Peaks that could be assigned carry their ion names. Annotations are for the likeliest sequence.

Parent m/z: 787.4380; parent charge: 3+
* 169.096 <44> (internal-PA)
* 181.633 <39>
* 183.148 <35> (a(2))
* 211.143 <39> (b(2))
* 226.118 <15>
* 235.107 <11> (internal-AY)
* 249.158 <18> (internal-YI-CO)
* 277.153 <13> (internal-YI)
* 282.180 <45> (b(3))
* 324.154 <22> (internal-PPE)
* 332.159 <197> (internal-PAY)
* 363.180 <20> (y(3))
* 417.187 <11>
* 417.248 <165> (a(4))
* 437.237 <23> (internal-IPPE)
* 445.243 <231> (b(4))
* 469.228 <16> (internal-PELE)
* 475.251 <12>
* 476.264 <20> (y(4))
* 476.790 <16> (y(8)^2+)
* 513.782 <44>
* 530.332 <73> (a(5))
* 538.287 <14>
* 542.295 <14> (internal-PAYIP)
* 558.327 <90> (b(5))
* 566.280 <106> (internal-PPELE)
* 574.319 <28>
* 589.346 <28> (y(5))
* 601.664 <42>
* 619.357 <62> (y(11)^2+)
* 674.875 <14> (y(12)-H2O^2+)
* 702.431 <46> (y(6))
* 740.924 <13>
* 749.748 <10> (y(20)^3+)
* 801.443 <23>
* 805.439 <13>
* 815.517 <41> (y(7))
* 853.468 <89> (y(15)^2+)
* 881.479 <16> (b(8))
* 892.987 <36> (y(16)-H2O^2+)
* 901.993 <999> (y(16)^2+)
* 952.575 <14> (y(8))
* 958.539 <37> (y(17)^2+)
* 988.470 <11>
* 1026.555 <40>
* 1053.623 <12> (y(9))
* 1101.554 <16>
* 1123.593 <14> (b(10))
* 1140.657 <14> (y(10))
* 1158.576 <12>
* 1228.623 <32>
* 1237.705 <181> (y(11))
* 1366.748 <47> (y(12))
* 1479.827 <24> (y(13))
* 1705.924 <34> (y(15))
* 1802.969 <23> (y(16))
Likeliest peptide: IPAYIPPELEPSTHLLILGMR (99%)
Modified residues: none
Molecular formula: C110H178N26O29S
Calculated monoisotopic mass: 2359.2974 Da
Precursor error: -2.2 ppm
Share of listed intensity explained: 89%
Taxon: Saccharomyces cerevisiae
Observed mass: 2359.292 Da
Order not fixed by the main ion series: P7-E8, G19-R21

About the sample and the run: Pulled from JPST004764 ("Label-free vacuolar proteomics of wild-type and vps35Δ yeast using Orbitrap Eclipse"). The sample is from Saccharomyces cerevisiae. Sample conditions: strain: BY4741; material: isolated vacuoles; genotype: vps35 deletion; time: stationary phase. Protein digestion was performed with trypsin. Run on Orbitrap Eclipse, fragmented with HCD.